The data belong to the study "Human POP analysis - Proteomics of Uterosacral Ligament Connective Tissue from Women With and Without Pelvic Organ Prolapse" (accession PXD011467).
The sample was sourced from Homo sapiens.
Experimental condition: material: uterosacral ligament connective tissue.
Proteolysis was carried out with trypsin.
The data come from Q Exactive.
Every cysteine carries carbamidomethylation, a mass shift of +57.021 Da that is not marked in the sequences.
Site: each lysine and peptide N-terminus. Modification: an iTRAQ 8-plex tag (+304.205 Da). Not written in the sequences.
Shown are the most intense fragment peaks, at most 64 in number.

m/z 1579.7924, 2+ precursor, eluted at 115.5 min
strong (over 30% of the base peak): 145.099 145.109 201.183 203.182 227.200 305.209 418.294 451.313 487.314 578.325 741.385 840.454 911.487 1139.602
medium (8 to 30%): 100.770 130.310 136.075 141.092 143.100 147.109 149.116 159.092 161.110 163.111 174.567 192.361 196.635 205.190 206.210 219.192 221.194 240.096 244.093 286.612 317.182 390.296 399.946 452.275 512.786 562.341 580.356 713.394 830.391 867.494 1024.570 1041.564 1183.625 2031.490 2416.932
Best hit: LCYVALDFEQEMATAASSSSLEK
Estimated confidence: almost certain
Modifications: only the fixed ones; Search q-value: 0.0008; Observed mass: 3157.570 Da; Order not fixed by the main ion series: F8-T14, S19-L21
Labelled peaks: 451.31 y1 | 580.36 y2 | 867.49 y5 | 1041.56 y7 | 1183.63 y9 | 418.29 b1 | 578.33 b2 | 741.39 b3 | 840.45 b4 | 911.49 b5 | 1024.57 b6 | 1139.60 b7 | 562.34 y2-H2O | 390.30 a1 | 713.39 a3 | 136.08 imm(Y) | 305.21 whole tag